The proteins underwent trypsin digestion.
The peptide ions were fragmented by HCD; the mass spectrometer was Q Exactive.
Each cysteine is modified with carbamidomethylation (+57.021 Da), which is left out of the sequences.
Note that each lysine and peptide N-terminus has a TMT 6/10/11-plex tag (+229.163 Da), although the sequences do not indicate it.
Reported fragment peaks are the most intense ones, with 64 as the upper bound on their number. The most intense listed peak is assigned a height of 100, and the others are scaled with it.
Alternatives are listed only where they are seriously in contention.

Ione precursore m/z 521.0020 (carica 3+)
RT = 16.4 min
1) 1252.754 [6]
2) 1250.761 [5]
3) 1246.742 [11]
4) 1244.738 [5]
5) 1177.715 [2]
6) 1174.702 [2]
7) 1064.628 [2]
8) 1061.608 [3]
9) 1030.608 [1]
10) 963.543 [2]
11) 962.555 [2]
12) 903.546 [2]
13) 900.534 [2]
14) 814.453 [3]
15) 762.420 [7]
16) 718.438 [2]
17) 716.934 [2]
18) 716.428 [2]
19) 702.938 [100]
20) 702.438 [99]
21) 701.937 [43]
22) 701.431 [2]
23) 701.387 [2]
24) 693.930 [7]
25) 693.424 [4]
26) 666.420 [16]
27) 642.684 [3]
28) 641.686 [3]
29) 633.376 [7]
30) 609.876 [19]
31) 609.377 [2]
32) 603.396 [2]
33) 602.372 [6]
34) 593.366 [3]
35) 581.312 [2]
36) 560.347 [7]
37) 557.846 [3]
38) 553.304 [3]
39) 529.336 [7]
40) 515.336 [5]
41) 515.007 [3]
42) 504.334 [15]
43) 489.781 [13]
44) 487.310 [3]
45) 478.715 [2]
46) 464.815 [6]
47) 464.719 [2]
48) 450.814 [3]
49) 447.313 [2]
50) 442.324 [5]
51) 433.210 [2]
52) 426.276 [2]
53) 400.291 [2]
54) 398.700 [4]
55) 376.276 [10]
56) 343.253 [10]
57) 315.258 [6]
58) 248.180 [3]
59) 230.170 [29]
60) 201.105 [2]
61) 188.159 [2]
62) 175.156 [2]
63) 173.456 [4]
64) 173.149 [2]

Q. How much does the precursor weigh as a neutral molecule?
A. 1559.984 Da, where the mass equals 3 times (m/z − 1.00728).

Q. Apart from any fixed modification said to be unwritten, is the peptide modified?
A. None.

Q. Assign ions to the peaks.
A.
- 376.276: y1 +K
- 447.313: y2 +A
- 504.334: y3 +G
- 633.376: y4 +E
- 762.420: y5 +E
- 560.347: y6++ +K
- 609.876: y7++ +V
- 343.253: b1 +I
- 442.324: b2 +V
- 400.291: b3++ +K
- 464.815: b4++ +E
- 529.336: b5++ +E
- 557.846: b6++ +G
- 593.366: b7++ +A
- 487.310: y3-NH3
- 315.258: a1
- 230.170: whole tag

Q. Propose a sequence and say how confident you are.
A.
1. IVKEEGAK [firm]

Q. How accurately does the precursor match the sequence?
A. The calculated m/z is 521.0025, so the error is -0.9 ppm.

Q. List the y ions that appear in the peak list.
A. y1, y2, y3, y4, y5, y6 and y7.